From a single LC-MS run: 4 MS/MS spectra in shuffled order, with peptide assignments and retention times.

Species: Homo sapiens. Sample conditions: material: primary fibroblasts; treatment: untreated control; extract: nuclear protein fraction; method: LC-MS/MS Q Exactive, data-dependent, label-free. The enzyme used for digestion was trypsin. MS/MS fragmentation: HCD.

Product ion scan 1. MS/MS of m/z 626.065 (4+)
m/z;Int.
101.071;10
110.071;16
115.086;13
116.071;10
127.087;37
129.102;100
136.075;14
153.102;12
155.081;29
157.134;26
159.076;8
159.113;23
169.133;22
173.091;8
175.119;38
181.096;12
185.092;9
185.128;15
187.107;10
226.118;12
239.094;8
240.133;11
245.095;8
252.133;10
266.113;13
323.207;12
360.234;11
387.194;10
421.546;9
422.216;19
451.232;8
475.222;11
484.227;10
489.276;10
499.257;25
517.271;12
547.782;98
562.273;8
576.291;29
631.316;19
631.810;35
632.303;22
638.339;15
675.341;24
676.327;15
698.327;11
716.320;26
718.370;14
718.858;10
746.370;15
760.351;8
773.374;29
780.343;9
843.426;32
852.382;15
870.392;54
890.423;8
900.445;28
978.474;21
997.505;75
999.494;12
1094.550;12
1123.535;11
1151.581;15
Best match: GDTGAKGEPGPVGVQGPPGPAGEEGKR [99%]
Fragment assignments:
101.07: immonium Q
127.09: internal PG-CO
155.08: internal PG
159.08: internal TG
175.12: y1+
226.12: internal GPA
252.13: internal PGP
360.23: y3+
422.22: y8++
475.22: b11-H2O++
484.23: b11++
489.28: y4+
499.26: y10++
547.78: y11++
562.27: b13++
576.29: y12++
631.32: y13-H2O++
631.81: y13-NH3++
675.34: y6+
716.32: b8+
718.37: y15++
746.37: y7+
843.43: y8+
852.38: b10-H2O+
870.39: b10+
900.45: y9+
997.51: y10+
1094.55: y11+
1123.54: b13+
1151.58: y12+
RT: 17.3 min

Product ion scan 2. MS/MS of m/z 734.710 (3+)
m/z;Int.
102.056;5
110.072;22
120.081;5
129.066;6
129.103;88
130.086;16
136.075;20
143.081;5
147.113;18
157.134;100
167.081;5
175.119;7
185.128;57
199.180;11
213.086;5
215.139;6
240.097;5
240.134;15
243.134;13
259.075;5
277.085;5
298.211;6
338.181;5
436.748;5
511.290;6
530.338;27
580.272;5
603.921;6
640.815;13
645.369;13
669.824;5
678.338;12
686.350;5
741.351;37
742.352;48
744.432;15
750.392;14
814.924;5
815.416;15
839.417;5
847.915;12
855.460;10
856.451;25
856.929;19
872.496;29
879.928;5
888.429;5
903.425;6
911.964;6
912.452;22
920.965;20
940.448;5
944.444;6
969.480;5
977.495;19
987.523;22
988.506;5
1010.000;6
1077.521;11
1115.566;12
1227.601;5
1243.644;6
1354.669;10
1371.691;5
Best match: ALIEM(+15.99)EKQQQDQVDRNIK [99%]
Fragment assignments:
102.06: immonium E
129.10: y1-H2O+
130.09: y1-NH3+
147.11: y1+
157.13: a2+
185.13: b2+
215.14: internal IE-CO
243.13: internal IE
259.08: internal EM(+15.99)-H2O
277.09: internal EM(+15.99)
298.21: b3+
436.75: y7++
530.34: y4+
645.37: y5+
686.35: y11++
744.43: y6+
750.39: y12++
814.92: y13++
855.46: y7-NH3+
872.50: y7+
879.93: y14-NH3++
888.43: y14++
944.44: y15-NH3++
987.52: y8+
1115.57: y9+
1243.64: y10+
1354.67: y11-NH3+
1371.69: y11+
RT: 20.8 min

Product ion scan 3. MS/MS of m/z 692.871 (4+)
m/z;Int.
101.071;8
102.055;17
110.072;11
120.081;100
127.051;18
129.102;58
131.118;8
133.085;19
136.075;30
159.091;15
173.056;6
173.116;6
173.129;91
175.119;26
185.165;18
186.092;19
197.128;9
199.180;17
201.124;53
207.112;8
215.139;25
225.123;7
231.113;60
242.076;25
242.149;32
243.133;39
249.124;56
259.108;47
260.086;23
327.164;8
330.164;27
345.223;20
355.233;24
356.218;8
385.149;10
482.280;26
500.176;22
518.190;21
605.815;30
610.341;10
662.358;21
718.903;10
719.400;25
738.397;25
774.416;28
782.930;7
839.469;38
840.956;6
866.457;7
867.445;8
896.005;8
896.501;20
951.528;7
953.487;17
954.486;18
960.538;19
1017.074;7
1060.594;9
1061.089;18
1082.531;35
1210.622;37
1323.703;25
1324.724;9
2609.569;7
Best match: EFGDSLSLEILQIIKESQQQHGLR [99%]
Fragment assignments:
101.07: immonium Q
102.06: a1+
110.07: immonium H
120.08: immonium F
173.06: internal GD
173.12: y3++
173.13: internal SL-CO
175.12: y1+
201.12: internal SL
215.14: internal LE-CO
225.12: internal LE-H2O
242.08: internal GDS-H2O
242.15: internal LQ
243.13: internal LE
249.12: a2+
259.11: b2-H2O+
260.09: internal GDS
330.16: internal SLE
345.22: y3+
355.23: internal ILQ
356.22: internal LEI
482.28: y4+
518.19: b5-H2O+
605.82: y10++
610.34: y5+
662.36: y11++
718.90: y12++
738.40: y6+
774.42: y13-NH3++
782.93: y13++
839.47: y14++
866.46: y7+
896.01: y15++
951.53: y16-H2O++
953.49: y8+
954.49: y8+ 13C
960.54: y16++
1017.07: y17++
1060.59: y18++
1061.09: y18++ 13C
1082.53: y9+
1210.62: y10+
1323.70: y11+
RT: 225.4 min

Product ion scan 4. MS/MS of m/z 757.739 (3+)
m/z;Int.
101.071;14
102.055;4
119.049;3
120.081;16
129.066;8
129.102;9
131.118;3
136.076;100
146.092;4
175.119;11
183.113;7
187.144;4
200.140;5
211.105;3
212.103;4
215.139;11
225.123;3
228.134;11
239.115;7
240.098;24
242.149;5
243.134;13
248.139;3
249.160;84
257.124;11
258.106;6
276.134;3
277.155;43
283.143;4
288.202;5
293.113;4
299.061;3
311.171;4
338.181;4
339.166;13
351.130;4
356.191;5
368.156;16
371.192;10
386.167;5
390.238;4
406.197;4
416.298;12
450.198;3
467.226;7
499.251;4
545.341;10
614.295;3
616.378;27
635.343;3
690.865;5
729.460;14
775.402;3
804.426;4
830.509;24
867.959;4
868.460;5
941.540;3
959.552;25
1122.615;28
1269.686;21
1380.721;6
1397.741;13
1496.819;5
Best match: LYLEQQVQFYETIAEKLR [99%]
Fragment assignments:
101.07: immonium Q
102.06: immonium E
120.08: immonium F
136.08: immonium Y
175.12: y1+
187.14: internal TI-CO
200.14: y3-NH3++
215.14: internal TI
225.12: internal LE-H2O
228.13: internal QV
243.13: internal LE
248.14: internal QF-CO
249.16: a2+
257.12: internal QQ
276.13: internal QF
277.16: b2+
288.20: y2+
293.11: internal YE
356.19: internal QQV
368.16: internal EQQ-H2O
371.19: internal LEQ
386.17: internal EQQ
390.24: b3+
406.20: internal YLE
416.30: y3+
499.25: internal LEQQ
545.34: y4+
616.38: y5+
635.34: y10++
690.87: y11-NH3++
729.46: y6+
775.40: b6+
804.43: y13-NH3++
830.51: y7+
867.96: y14-H2O++
868.46: y14-NH3++
941.54: y8-H2O+
959.55: y8+
1122.62: y9+
1269.69: y10+
1380.72: y11-NH3+
1397.74: y11+
1496.82: y12+
RT: 222.4 min